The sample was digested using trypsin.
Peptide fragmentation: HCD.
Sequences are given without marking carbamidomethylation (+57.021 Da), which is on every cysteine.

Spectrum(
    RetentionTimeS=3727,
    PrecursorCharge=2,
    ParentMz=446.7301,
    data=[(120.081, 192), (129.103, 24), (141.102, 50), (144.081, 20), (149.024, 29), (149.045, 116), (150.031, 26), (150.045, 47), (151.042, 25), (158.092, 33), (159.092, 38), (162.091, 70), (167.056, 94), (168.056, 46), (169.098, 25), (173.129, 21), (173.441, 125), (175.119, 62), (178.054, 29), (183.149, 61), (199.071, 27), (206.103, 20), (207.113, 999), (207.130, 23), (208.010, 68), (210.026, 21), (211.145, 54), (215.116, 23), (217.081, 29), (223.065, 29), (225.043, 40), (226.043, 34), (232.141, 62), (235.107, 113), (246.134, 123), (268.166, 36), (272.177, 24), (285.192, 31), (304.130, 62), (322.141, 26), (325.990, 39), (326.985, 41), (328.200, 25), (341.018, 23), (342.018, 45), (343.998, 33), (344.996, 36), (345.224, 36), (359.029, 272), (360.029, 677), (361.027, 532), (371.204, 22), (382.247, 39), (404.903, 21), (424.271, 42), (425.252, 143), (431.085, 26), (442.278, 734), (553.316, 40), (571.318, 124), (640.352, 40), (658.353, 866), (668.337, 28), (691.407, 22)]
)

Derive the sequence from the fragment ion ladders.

The precursor at m/z 446.7301 with charge 2+ has a neutral mass of 891.446 Da.

The y series goes from the C-terminus, and its starting value is water plus a proton (19.018):
y1 175.119: +156.101 = R
y2 232.141: +57.022 = G
y3 345.224: +113.083 = L/I
y4 442.278: +97.054 = P
y5 571.318: +129.040 = E
y6 658.353: +87.035 = S
From the final y ion to the whole peptide (MH+): 234.10 = a gap (could be A + Y, or F + S, or H + P, in either order)

The b ladder begins at 1.007 (a proton) and is read from the N-terminus:
b2 235.107: +234.100 = a gap (could be A + Y, or F + S, or H + P, in either order)
b3 322.141: +87.034 = S

So far the sequence reads <234.100>SEPLGR, with masses in place of the unread parts. L stands for leucine or isoleucine, which have the same mass.

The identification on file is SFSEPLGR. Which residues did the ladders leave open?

The gap of 234.100 is SF, calculated 234.100.
Whole peptide: calculated 891.445 Da, measured 891.446.

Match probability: 99%
What each peak is: 120.08 immonium F | 158.09 y1-NH3 | 175.12 y1 | 183.15 internal PL-CO | 199.07 internal SE-H2O | 207.11 a2 | 211.15 internal PL | 215.12 y2-NH3 | 217.08 internal SE | 232.14 y2 | 235.11 b2 | 268.17 internal PLG | 304.13 b3-H2O | 322.14 b3 | 328.20 y3-NH3 | 345.22 y3 | 424.27 y4-H2O | 425.25 y4-NH3 | 442.28 y4 | 553.32 y5-H2O | 571.32 y5 | 658.35 y6